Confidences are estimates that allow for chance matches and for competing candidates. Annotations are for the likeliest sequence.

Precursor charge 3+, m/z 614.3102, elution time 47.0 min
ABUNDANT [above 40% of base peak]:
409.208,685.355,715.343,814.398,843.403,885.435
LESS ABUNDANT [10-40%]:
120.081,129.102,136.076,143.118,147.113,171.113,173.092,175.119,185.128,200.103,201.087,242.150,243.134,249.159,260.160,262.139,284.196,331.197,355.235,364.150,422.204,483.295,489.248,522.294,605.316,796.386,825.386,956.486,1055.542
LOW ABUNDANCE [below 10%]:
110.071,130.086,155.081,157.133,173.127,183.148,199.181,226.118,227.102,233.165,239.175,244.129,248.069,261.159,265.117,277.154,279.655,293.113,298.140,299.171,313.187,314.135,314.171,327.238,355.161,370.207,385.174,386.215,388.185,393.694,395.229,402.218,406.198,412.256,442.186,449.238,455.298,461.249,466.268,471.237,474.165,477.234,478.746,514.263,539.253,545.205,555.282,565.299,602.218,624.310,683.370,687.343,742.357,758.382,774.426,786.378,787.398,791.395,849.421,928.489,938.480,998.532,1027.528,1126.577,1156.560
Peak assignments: imm F at 120.081, y(1)-H2O at 129.102, y(1)-NH3 at 130.086, imm Y at 136.076, int GL-CO at 143.118, y(1) at 147.113, int LA-CO at 157.133, int GL at 171.113, int EA-CO at 173.092, int LA at 185.128, int EA at 201.087, int PE at 227.102, int LF-CO at 233.165, int AGL at 242.150, y(2)-H2O at 244.129, int C(+57.02)S at 248.069, int YL-CO at 249.159, int LF at 261.159, y(2) at 262.139, int EY-CO at 265.117, int YL at 277.154, int EY at 293.113, int PEA at 298.140, int AGLA at 313.187, int SPE at 314.135, int LAE at 314.171, int PEAG at 355.161, int AEY at 364.150, int SPEA at 385.174, int EYL-H2O at 388.185, b(7)++ at 393.694, b(3) at 402.218, int EYL at 406.198, y(3) at 409.208, b(8)++ at 422.204, b(4)-H2O at 471.237, int C(+57.02)SPE at 474.165, int LAEY at 477.234, b(9)++ at 478.746, b(4) at 489.248, b(10)++ at 514.263, y(4) at 522.294, int YLFD at 539.253, y(10)-NH3++ at 555.282, y(5) at 685.355, b(6) at 715.343, a(7) at 758.382, b(7) at 786.378, y(6)-H2O at 796.386, y(6) at 814.398, b(8)-H2O at 825.386, b(8) at 843.403, y(7) at 885.435, a(9) at 928.489, b(9)-H2O at 938.480, b(9) at 956.486, b(10) at 1027.528, y(9) at 1055.542, y(10) at 1126.577, b(11) at 1156.560
Rank 1: KIC(+57.02)SPEAGLAEYLFDK - 99%
Calculated mass: 1839.9077 Da | Precursor error: +0.6 ppm | Cleavages seen: 12 of 15

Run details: Fragment ions were generated by HCD. Origin: chemical peptide synthesis.